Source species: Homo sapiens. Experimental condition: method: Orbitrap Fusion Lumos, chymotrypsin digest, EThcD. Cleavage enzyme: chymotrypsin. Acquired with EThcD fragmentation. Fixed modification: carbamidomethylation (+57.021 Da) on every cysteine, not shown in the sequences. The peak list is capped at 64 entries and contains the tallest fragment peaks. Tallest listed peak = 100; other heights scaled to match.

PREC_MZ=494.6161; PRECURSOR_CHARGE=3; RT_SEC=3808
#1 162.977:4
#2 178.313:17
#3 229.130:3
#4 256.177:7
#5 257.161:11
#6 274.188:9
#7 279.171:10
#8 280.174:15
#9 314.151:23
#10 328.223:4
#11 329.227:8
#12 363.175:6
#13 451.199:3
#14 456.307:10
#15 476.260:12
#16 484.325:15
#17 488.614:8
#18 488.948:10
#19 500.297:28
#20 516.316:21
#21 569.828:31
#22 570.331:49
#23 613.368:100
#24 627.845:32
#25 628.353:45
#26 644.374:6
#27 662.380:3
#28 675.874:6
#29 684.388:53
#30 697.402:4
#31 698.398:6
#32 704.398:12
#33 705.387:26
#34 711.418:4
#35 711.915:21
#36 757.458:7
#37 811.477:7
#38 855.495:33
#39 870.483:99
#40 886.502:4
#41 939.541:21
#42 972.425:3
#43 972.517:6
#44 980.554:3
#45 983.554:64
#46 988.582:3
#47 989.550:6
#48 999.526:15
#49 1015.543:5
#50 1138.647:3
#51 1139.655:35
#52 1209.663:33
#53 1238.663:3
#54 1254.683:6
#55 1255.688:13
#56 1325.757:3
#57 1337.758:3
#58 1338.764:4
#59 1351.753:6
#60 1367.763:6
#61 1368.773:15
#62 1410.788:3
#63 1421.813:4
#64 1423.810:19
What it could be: {"QKLPEEIQRDIL": 0.99}
Calculated mass: 1480.8249 Da
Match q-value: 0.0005
From protein: Mannosyl-oligosaccharide 1,2-alpha-mannosidase IA (MAN1A1, P33908)
Location: 140-151
Species: Homo sapiens
Measured neutral mass: 1480.826 Da
Order taken from the database: L3-P4
Peak identities: b2 = 257.161, c2 = 274.188, c4 = 484.325, parent-H2O+++ = 488.614, parent-H2O+++ M+1 = 488.948, z4 = 500.297, y4 = 516.316, c9++ = 570.331, c5 = 613.368, c10++ = 627.845, z5 = 628.353, y5 = 644.374, b11++ = 675.874, c11++ = 684.388, y6 = 757.458, c7 = 855.495, z7 = 870.483, y7 = 886.502, c8 = 983.554, z8 = 999.526, y8 = 1015.543, c9-H = 1138.647, c9 = 1139.655, z10 = 1209.663, c10 = 1254.683, z11 = 1337.758, z11+H = 1338.764, c11 = 1367.763